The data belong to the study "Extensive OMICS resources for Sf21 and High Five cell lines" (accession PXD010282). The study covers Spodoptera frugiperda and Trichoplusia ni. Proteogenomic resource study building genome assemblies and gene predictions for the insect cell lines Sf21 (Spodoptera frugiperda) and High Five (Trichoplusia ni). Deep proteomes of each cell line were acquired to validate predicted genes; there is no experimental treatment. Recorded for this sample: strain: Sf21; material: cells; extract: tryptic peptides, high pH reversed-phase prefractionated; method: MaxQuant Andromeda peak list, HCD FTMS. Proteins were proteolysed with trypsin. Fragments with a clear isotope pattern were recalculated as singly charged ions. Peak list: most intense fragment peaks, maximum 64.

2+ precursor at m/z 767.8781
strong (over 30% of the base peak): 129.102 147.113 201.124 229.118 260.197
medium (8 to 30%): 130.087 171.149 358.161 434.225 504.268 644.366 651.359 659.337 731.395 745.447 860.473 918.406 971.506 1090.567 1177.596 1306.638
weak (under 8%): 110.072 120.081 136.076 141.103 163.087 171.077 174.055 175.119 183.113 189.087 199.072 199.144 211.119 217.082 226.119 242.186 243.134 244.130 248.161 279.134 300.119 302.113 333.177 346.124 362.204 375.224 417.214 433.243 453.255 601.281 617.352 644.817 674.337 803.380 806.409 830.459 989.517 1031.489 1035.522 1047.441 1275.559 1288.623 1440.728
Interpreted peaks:
| m/z | ion |
|---|---|
| 147.113 | y1 +K |
| 260.197 | y2 +L |
| 375.224 | y3 +D |
| 504.268 | y4 +E |
| 617.352 | y5 +I |
| 745.447 | y6 +K |
| 860.473 | y7 +D |
| 989.517 | y8 +E |
| 1090.567 | y9 +T |
| 1177.596 | y10 +S |
| 1306.638 | y11 +E |
| 229.118 | b2 +DL |
| 358.161 | b3 +E |
| 918.406 | b8 |
| 1031.489 | b9 +I |
| 1275.559 | b11 +ED |
| 129.102 | y1-H2O |
| 130.087 | y1-NH3 |
| 242.186 | y2-H2O |
| 971.506 | y8-H2O |
| 1288.623 | y11-H2O |
| 644.817 | y11-H2O^2 |
| 201.124 | a2 |
| 171.077 | internal ST-H2O |
| 189.087 | internal ST |
| 199.072 | internal ES-H2O |
| 217.082 | internal ES |
| 243.134 | internal LE |
| 244.130 | internal DK |
| 346.124 | internal TED |
Candidates, best first:
  DLESTEDKIEDLK: 0.99
Modifications: none | Molecular formula: C64H107N15O28 | Precursor error: +0.4 ppm | Explained intensity: 68% | Bonds covered: 11 of 12 | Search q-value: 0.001 | Protein's organism: Spodoptera frugiperda